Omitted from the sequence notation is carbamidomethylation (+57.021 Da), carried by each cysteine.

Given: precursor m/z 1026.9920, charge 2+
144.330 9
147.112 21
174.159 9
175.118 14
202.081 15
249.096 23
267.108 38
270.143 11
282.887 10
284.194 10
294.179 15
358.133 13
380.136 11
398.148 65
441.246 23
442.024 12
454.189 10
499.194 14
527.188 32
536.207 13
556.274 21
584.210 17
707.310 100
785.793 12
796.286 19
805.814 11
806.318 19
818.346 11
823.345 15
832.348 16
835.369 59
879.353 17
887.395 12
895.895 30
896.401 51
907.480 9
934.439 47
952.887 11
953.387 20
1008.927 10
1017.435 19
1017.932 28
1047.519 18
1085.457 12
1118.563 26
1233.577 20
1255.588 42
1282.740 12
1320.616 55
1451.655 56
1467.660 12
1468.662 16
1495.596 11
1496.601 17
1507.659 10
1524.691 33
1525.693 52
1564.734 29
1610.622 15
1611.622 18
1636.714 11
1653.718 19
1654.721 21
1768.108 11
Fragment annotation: 175.118 is y_1, 202.081 is b_2, 284.194 is internal-ALV, 358.133 is b_4-H2O, 707.310 is y_6, 818.346 is y_7-NH3, 835.369 is y_7, 934.439 is y_8, 1047.519 is y_9, 1118.563 is y_10, 1233.577 is y_11, 1320.616 is y_12, 1451.655 is y_13, 1564.734 is y_14
Candidates, best first:
1. SNSSLLMSDALVQPSSTCR [99%]
PTMs: only the fixed ones
Formula: C82H141N25O32S2
Mass error: +3.8 ppm
Explained intensity: 33%
Measured neutral mass: 2051.969 Da
Residues whose order the peaks leave open: S1-N2, S3-L5, P14-C18

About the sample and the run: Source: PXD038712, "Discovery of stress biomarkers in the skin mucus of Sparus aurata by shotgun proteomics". Source organism: Sparus aurata. Conditions of this sample: material: skin mucus; treatment: hypoxia. Proteins were proteolysed with trypsin. What were the spectra measured on? Q Exactive.